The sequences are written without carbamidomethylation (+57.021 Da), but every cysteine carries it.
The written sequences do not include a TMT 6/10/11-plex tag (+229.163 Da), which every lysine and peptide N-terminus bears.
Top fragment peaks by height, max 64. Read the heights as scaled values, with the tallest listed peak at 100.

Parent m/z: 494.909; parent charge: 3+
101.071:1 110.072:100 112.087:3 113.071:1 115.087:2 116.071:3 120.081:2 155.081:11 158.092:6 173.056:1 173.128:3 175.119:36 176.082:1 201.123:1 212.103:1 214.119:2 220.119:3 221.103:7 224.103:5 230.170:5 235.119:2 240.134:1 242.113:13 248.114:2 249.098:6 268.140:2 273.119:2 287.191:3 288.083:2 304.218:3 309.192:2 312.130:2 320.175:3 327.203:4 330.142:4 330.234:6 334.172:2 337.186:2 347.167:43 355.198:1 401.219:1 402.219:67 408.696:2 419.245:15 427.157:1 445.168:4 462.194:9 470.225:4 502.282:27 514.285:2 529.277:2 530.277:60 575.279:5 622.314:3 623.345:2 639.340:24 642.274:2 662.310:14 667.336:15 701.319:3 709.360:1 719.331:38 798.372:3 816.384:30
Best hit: GDQHPGSIDGDR (prob. 0.99)
Calculated mass: 1481.7062 Da | Bond coverage: 10 of 11 | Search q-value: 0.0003 | Order not fixed by the main ion series: G10-D11
Assignments: 101.071 (imm(Q)), 110.072 (imm(H)), 112.087 (imm(R-NH3)), 155.081 (int. PG), 158.092 (y1-NH3), 173.056 (int. DG), 173.128 (int. SI-CO), 175.119 (y1), 201.123 (int. SI), 224.103 (int. PGS-H2O), 230.170 (intact tag), 235.119 (int. HP), 242.113 (int. PGS), 273.119 (y2-NH3), 287.191 (b1), 288.083 (int. DGD), 330.142 (y3-NH3), 334.172 (b4²⁺), 347.167 (y3), 355.198 (int. PGSI), 402.219 (b2), 408.696 (y8²⁺), 445.168 (y4-NH3), 462.194 (y4), 470.225 (int. PGSID), 502.282 (a3), 530.277 (b3), 575.279 (y5), 639.340 (a4), 662.310 (y6), 667.336 (b4), 701.319 (y7-H2O), 719.331 (y7), 798.372 (y8-H2O), 816.384 (y8)

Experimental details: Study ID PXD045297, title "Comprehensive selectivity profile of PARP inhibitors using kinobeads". Sample source (organism): Homo sapiens. Conditions of this sample: material: lysate mix of HEK293, K-562, HepG2 cells and placenta; method: kinobeads pull-down, TMT labelled. Proteins were digested with trypsin.